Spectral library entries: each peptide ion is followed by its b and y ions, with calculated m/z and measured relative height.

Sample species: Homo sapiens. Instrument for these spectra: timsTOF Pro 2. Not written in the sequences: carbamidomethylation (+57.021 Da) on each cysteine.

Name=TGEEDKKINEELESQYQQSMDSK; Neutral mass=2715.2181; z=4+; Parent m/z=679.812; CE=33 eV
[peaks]
{288.119, 1000} b3+, {349.172, 987} y3+, {412.184, 430} y7++, {480.212, 127} y4+, {508.256, 354} b9++, {567.244, 949} y5+,
{572.778, 544} b10++, {637.299, 139} b11++, {660.284, 671} b6+, {693.841, 342} b12++, {695.303, 684} y6+, {758.362, 557} b13++,
{788.378, 494} b7+, {801.878, 987} b14++, {823.361, 139} y7+, {865.908, 595} b15++, {908.389, 165} y15++, {947.439, 329} b16++,
{986.425, 759} y8+, {1144.548, 544} b10+

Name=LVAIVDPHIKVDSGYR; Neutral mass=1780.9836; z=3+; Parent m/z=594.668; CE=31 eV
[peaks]
{284.197, 410} b3+, {338.182, 118} y2+, {397.281, 198} b4+, {482.236, 481} y4+, {537.788, 344} y9++, {586.315, 1000} y10++,
{597.263, 141} y5+, {643.828, 160} y11++, {693.362, 226} y12++, {696.331, 269} y6+, {749.904, 245} y13++, {785.423, 193} y14++,
{824.426, 297} y7+, {834.957, 250} y15++, {937.510, 260} y8+, {1074.569, 52} y9+, {1171.622, 420} y10+, {1286.649, 109} y11+

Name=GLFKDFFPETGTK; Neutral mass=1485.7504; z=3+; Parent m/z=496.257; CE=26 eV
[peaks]
{305.182, 274} y3+, {316.666, 1000} y6++, {406.230, 528} y4+, {535.272, 736} y5+, {585.295, 104} y10++, {632.325, 651} y6+,
{658.830, 198} y11++, {708.372, 358} b6+, {855.440, 462} b7+, {1041.489, 217} y9+